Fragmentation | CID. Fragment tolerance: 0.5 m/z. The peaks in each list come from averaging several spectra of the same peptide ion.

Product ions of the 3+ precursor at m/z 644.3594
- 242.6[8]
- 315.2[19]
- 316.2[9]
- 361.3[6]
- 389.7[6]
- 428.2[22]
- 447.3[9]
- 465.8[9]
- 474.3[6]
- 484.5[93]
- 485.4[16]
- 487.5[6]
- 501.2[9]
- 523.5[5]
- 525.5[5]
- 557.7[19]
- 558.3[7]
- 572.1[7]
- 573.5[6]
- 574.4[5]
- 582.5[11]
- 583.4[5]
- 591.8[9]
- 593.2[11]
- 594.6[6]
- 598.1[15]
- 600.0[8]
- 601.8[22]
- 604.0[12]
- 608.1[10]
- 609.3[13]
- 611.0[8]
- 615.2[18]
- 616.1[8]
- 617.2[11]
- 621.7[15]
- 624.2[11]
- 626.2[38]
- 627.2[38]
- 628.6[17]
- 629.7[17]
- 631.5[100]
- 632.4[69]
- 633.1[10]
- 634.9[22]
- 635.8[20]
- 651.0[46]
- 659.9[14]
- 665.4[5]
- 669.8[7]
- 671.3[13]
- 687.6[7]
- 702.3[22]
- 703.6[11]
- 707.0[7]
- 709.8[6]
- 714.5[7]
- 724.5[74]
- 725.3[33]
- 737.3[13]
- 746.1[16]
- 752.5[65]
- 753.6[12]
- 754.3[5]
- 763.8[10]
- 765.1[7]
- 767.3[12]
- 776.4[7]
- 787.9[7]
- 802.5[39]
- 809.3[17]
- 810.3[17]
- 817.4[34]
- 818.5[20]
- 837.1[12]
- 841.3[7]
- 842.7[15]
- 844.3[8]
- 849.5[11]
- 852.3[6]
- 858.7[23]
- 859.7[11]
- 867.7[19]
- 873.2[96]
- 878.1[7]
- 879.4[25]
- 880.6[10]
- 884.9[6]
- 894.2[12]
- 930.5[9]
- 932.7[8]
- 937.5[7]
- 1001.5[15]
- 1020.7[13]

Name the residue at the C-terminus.
Arginine [R].

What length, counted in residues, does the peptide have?
Residues: 17.

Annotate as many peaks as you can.
315.2 is b3, 428.2 is b4, 465.8 is y8^2+ or b8^2+, 484.5 is y4, 485.4 is y4 M+1, 501.2 is y9^2+ or b9^2+, 631.5 is y5, 651.0 is b12^2+, 702.3 is y6, 724.5 is b13^2+, 752.5 is y13^2+, 767.3 is b7, 809.3 is y14^2+, 817.4 is y7, 818.5 is y7 M+1, 873.2 is y15^2+, 930.5 is y8 or b8, 1001.5 is b9 or y9

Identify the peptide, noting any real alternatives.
{"SVQIPIEYALDAFPVIR": 0.99}